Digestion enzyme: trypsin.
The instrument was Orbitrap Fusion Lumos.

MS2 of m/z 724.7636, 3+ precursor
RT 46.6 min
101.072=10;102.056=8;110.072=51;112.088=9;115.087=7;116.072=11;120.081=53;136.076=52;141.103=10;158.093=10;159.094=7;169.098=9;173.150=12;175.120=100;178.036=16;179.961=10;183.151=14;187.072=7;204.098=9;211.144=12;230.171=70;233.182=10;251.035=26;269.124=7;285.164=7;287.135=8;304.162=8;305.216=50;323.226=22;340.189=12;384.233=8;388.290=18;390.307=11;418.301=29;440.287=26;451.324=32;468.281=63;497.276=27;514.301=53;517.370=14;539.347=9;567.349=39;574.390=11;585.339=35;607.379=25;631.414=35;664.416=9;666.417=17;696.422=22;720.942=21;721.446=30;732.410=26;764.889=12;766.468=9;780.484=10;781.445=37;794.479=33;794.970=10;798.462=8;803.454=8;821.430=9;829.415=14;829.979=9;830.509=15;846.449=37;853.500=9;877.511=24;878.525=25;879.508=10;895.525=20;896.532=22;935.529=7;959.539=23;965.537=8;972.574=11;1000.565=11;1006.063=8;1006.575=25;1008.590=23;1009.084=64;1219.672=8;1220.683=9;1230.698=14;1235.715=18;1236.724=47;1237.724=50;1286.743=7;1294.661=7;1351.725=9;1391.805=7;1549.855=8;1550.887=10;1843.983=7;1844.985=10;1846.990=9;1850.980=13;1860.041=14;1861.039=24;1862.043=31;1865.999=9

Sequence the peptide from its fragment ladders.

The precursor at m/z 724.7636, charge 3+, has a neutral mass of 2171.269 Da.

y-ion ladder, read starting at the C-terminus, from H2O plus a proton (19.018):
y1 175.120: +156.102 = R
y2 304.162: +129.042 = E
y4 514.301: +210.139 = a gap that may be L/I + P (this step gives no order)
y5 585.339: +71.038 = A
y6 732.410: +147.071 = F
y7 846.449: +114.039 = N
y8 959.539: +113.090 = L/I
How far from the last y ion to MH+? 1212.74 = unidentified residues

b series, read from the N-terminus, beginning at a proton (1.007):
b1 468.281: +467.274 = Y with the terminal +304.21
b2 567.349: +99.068 = V
b3 666.417: +99.068 = V
b4 781.445: +115.028 = D

Given the precursor mass, the b ion at 781.445 and the y ion at 959.539 break bonds that are 432.30 apart: K(+304.21)

Partial sequence: (tmtpro)-YVVDK(tmtpro)LNFA[210.139]ER. L = Leu or Ile.

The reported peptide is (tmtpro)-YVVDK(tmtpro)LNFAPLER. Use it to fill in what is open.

The gap of 210.139 is PL, calculated 210.137.
The peptide's calculated mass is 2171.260 Da.

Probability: 99%
Matched peaks: y1 (175.120); b1 (468.281); y4 (514.301); imm F (120.081); imm Y (136.076); intact tag (305.216); b2 (567.349); b4 (781.445); y7 (846.449); y5 (585.339); b8(2+) (794.479); b7(2+) iso1 (721.446); y4-NH3 (497.276); y6 (732.410); a1 (440.287); b5(2+) (607.379); b10(2+) (878.525); y8 (959.539); y9(2+) (696.422); b7(2+) (720.942); b3 (666.417); y7-NH3 (829.415); internal-PLE (340.189); y1-NH3 (158.093); a2 (539.347); imm R-NH3 (112.088); y2 (304.162); y2-NH3 (287.135); imm E (102.056)